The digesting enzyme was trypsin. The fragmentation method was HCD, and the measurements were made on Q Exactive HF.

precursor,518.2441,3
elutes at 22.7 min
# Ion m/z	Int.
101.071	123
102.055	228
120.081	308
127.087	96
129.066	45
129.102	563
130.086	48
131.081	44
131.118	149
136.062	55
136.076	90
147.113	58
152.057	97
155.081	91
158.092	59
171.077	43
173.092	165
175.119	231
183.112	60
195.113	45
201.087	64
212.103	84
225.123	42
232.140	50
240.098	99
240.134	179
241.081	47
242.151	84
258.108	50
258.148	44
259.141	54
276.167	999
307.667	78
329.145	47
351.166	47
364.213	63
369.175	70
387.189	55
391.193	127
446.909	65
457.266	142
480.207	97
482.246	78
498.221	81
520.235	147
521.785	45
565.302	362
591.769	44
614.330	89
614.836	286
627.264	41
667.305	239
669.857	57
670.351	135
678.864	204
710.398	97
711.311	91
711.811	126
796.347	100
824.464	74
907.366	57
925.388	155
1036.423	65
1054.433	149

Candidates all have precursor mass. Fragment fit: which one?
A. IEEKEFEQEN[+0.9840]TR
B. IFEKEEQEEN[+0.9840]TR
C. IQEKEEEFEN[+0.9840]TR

C; IQEKEEEFEN[+0.9840]TR. b and y ions with a match: 4 for A, 4 for B and 10 for C.

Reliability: confident, 99%
Peaks accounted for: y1 = 175.119, y2 = 276.167, y3 = 391.193, y4 = 520.235, y5 = 667.305, y6 = 796.347, y7 = 925.388, y8 = 1054.433, y9²⁺ = 591.769, b2 = 242.151, y1-NH3 = 158.092, y2-NH3 = 259.141, y8-H2O = 1036.423, y11-H2O²⁺ = 711.311, y11-NH3²⁺ = 711.811, b2-NH3 = 225.123, internal EKE-H2O = 369.175, internal EKE = 387.189, imm Q = 101.071, imm E = 102.055, imm F = 120.081